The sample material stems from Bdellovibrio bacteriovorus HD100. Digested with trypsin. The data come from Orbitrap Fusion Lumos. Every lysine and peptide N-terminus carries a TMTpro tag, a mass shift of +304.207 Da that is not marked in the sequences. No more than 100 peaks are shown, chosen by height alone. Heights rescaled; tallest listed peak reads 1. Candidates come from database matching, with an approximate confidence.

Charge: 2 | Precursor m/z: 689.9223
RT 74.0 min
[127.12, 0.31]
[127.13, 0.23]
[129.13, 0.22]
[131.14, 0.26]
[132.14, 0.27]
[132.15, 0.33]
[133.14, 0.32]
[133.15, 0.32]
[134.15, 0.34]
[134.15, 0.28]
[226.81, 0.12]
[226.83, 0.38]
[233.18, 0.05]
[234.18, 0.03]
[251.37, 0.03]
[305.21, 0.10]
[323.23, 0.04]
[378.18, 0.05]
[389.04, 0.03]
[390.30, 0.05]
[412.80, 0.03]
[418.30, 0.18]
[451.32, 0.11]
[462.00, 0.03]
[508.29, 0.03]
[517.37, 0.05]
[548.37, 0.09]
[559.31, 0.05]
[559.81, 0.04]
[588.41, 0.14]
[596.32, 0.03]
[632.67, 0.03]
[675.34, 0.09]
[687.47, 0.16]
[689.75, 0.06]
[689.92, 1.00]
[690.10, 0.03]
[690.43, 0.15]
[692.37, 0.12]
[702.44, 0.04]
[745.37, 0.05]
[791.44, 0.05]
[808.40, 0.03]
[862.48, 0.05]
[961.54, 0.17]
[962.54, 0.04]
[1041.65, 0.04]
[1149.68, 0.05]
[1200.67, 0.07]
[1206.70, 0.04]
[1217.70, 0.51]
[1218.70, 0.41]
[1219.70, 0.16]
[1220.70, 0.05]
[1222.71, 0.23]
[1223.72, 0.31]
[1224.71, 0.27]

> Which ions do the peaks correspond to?
127.12 [tag reporter], 127.13 [tag reporter], 129.13 [tag reporter], 131.14 [tag reporter], 132.14 [tag reporter], 132.15 [tag reporter], 133.14 [tag reporter], 133.15 [tag reporter], 134.15 [tag reporter], 134.15 [tag reporter], 305.21 [whole tag], 378.18 [y3-NH3+], 390.30 [a1+], 418.30 [b1+], 508.29 [y4+], 517.37 [b2+], 588.41 [b3+], 675.34 [y6-NH3+], 687.47 [b4+], 689.92 [precursor++], 690.43 [precursor++ 13C], 692.37 [y6+], 791.44 [y7+], 862.48 [y8+], 961.54 [y9+], 962.54 [y9+ 13C], 1041.65 [b8+]

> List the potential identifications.
IVAVPSLGYR, secure

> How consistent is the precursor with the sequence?
The calculated m/z equals 689.9225; accordingly, the error equals -0.3 ppm.

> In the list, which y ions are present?
y4, y6, y7, y8 and y9.